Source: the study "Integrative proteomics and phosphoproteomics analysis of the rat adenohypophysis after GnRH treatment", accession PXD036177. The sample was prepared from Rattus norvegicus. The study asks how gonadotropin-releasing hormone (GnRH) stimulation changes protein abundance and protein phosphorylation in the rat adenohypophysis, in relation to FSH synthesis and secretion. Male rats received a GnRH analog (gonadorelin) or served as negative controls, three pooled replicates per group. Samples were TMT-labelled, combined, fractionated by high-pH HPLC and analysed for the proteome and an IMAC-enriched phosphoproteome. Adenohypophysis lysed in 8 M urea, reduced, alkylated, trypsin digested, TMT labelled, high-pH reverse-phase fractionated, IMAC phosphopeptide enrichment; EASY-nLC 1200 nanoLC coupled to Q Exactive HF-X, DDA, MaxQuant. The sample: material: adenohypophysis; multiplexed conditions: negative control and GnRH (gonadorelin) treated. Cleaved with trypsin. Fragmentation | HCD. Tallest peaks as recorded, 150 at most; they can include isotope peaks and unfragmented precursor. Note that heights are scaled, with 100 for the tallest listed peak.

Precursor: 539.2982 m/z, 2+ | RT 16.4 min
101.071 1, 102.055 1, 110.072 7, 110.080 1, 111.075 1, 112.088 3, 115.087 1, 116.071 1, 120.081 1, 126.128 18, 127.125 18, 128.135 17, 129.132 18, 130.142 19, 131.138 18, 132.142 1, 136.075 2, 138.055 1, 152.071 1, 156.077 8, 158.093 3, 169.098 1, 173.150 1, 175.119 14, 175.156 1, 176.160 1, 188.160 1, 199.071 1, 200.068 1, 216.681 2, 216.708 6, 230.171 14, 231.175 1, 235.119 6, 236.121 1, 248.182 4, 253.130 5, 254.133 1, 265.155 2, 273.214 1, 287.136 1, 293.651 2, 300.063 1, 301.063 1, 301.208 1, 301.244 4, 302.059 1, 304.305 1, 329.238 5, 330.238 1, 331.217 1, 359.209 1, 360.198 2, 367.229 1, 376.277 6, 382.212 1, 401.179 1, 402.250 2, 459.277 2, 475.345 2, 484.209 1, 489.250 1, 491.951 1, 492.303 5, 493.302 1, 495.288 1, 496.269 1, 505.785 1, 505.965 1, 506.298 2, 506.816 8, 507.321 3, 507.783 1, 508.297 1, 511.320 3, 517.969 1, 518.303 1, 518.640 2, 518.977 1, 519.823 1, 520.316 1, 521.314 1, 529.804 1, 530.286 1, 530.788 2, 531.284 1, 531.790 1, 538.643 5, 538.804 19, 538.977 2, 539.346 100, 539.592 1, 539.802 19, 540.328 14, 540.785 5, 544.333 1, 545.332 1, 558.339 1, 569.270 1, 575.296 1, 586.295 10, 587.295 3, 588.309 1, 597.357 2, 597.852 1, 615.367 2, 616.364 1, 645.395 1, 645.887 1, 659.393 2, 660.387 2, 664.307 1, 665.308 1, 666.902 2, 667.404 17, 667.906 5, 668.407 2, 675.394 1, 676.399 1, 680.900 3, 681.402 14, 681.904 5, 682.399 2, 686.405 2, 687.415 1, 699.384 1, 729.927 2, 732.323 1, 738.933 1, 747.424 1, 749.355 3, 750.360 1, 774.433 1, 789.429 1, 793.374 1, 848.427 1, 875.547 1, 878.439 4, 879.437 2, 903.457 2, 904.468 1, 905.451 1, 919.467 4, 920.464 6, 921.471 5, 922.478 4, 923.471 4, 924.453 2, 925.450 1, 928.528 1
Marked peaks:
mz,ion
175.119,y1 +R
586.295,y5
293.651,y5^2
749.355,y6 +Y
329.238,b1 +[TMT6plex]-V
492.303,b2 +Y
660.387,b4 +PA
774.433,b5 +N
158.093,y1-NH3
287.136,y2-NH3
401.179,y3-NH3
569.270,y5-NH3
301.244,a1
530.788,precursor-NH3^2
102.055,imm. E
112.088,imm. R-NH3
136.075,imm. Y
230.171,cleaved tag
126.128,tag reporter
127.125,tag reporter
128.135,tag reporter
129.132,tag reporter
130.142,tag reporter
131.138,tag reporter
132.142,tag reporter M+1
231.175,cleaved tag M+1
330.238,b1 M+1
493.302,b2 M+1
587.295,y5 M+1
750.360,y6 M+1
Match: [TMT6plex]-VYPANER
Estimated probability: 0.98
PTMs: a TMT 6/10/11-plex tag on the N-terminus
Molecular formula: C45[13C]4H77N12[15N]O14
Matched intensity: 33%
Bonds covered: 5 of 6
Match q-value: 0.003
Organism: Rattus norvegicus
Precursor neutral mass: 1076.582 Da
Order not fixed by the main ion series: P3-A4